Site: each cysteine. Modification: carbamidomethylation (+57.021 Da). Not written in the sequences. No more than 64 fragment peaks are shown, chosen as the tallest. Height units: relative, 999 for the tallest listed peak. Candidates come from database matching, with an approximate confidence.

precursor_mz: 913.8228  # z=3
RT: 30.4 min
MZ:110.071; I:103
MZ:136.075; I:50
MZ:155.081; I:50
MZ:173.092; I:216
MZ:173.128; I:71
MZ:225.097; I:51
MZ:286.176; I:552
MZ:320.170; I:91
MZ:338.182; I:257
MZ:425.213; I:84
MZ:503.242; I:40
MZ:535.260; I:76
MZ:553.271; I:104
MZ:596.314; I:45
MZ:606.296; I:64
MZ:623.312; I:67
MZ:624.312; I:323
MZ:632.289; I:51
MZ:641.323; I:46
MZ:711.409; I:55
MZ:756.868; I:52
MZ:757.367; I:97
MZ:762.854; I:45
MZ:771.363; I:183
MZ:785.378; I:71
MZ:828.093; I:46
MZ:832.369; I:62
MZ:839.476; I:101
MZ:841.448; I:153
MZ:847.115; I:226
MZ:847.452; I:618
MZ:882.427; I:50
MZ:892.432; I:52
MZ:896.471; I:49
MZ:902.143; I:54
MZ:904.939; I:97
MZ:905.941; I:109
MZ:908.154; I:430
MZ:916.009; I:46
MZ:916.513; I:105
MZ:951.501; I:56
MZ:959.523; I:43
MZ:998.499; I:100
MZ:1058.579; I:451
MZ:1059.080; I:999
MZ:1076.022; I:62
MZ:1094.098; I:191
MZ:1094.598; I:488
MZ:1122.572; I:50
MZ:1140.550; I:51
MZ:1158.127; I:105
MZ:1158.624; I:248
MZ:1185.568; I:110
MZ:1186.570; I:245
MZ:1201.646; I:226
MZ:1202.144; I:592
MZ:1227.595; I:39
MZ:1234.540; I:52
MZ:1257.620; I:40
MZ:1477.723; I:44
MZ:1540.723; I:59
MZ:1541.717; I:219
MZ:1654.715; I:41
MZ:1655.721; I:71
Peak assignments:
| m/z | ion |
|---|---|
| 711.409 | y6 |
| 839.476 | y8 +GA |
| 916.009 | y18^2 |
| 959.523 | y19^2 +S |
| 1058.579 | y21^2 +PT |
| 1094.098 | y22^2 +A |
| 1158.127 | y23^2 +Q |
| 1201.646 | y24^2 +S |
| 847.115 | y25^3 +H |
| 338.182 | b3 +SLH |
| 425.213 | b4 +S |
| 553.271 | b5 +Q |
| 624.312 | b6 +A |
| 320.170 | b3-H2O |
| 535.260 | b5-H2O |
| 606.296 | b6-H2O |
| 892.432 | b9-NH3 |
| 173.128 | a2 |
| 596.314 | a6 |
| 908.154 | precursor-NH3^3 |
| 110.071 | immonium H |
| 847.452 | y25^3 M+1 |
| 1059.080 | y21^2 M+1 |
| 1094.598 | y22^2 M+1 |
| 1158.624 | y23^2 M+1 |
| 1202.144 | y24^2 M+1 |
Matches:
1. SLHSQAPTSPRPSLGPSTVGAPQTLPR (90%)
Mods: none
Formula: C118H195N37O38
Theoretical neutral mass: 2738.4464 Da
Precursor mass error: +0.1 ppm
Explained intensity: 63%
Bonds covered: 9 of 26

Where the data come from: Sample conditions: run type: standard. Fragmentation | HCD. Material: synthetic peptides.